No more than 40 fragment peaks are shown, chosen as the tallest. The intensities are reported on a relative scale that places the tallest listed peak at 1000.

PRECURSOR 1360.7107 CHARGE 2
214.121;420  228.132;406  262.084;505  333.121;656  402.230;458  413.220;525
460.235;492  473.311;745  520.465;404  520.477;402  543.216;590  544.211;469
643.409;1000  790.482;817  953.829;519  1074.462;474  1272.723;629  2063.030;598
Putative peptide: NIANM(ox)VVNNDLAVM(ox)SAIQFGINVLK, 0.60; else something else, 0.40
Peak identities:
- 214.121: internal VN
- 228.132: b2
- 262.084: internal NM(ox)
- 333.121: internal ANM(ox)
- 413.220: b4
- 473.311: y4
- 543.216: b5-NH3
- 643.409: y6
- 790.482: y7
- 1272.723: y12-CH4SO

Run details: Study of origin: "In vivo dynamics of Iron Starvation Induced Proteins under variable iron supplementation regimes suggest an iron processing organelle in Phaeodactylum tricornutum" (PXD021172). The sample originates from Phaeodactylum tricornutum. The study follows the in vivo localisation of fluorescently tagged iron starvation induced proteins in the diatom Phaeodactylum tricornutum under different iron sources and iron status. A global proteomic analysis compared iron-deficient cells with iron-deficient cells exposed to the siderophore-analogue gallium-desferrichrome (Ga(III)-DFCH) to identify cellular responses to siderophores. Recorded for this sample: material: cells. The proteins were cleaved with trypsin. Measurements were performed with Q Exactive Plus as the instrument.